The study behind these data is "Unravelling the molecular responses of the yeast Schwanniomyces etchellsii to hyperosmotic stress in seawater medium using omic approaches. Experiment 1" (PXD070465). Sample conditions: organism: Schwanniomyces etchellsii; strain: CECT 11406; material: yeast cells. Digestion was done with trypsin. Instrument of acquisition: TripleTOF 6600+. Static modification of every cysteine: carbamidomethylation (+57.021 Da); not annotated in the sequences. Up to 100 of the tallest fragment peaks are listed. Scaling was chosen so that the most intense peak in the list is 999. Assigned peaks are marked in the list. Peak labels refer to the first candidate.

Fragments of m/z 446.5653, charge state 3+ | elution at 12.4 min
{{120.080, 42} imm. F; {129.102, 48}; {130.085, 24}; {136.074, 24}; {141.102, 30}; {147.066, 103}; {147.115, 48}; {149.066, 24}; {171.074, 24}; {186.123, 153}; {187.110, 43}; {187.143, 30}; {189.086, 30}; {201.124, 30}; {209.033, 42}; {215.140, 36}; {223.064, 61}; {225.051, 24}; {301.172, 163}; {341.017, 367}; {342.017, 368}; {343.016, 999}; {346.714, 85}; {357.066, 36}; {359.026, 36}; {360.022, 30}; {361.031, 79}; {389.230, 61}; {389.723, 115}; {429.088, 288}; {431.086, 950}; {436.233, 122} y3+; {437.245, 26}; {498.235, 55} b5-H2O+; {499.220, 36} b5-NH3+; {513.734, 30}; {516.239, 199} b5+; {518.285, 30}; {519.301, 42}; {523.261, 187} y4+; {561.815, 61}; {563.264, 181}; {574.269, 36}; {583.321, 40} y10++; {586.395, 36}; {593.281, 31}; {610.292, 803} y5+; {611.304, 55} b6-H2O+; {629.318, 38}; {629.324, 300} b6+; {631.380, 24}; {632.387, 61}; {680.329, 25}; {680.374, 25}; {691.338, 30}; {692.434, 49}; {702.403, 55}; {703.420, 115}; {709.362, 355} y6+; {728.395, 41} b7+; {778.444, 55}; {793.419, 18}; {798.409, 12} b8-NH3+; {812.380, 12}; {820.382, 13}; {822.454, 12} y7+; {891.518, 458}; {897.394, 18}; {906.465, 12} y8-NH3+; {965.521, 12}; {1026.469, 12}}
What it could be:
1. GDKNTIVSSFNR (prob. 99%)
Calculated mass: 1336.6735 Da; Bonds covered: 6 of 11; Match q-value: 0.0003; Observed mass: 1336.674 Da; Stretches of unproven order: G1-D2, K3-T5, F10-R12